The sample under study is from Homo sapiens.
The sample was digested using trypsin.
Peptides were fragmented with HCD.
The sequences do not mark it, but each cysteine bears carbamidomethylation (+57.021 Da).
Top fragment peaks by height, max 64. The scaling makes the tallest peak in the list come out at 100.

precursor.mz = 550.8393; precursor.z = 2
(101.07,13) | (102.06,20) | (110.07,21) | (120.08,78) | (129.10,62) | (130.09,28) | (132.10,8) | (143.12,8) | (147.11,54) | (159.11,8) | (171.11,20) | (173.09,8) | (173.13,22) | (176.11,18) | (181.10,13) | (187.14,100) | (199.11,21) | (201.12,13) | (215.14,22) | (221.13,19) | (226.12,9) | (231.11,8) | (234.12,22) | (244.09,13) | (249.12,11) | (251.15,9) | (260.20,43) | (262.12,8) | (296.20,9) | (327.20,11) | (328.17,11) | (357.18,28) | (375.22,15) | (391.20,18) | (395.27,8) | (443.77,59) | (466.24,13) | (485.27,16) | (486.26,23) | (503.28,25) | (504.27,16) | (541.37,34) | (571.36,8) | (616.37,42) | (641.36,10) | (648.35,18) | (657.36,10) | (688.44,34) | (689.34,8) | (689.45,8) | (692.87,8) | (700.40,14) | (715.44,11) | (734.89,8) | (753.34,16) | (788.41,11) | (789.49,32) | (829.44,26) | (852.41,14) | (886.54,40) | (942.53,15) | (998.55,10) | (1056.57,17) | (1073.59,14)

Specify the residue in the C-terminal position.
K = lysine.

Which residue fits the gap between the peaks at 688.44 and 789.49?
The residue matching the gap of 101.05 is threonine (T), residue mass 101.05.

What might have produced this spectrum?
TLPTFPVVVK (99%)

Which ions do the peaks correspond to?
imm F = 120.08 | y1-H2O = 129.10 | y1-NH3 = 130.09 | y1 = 147.11 | a2 = 187.14 | b2 = 215.14 | int. PVV = 296.20 | int. PVVV = 395.27 | y8++ = 443.77 | y5 = 541.37 | int. PTFPVV = 641.36 | b6 = 657.36 | y6 = 688.44 | y7 = 789.49 | y8 = 886.54

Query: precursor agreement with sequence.
We calculate m/z 550.8393, so the error is -0.1 ppm.

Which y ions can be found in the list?
y1, y5, y6, y7 and y8.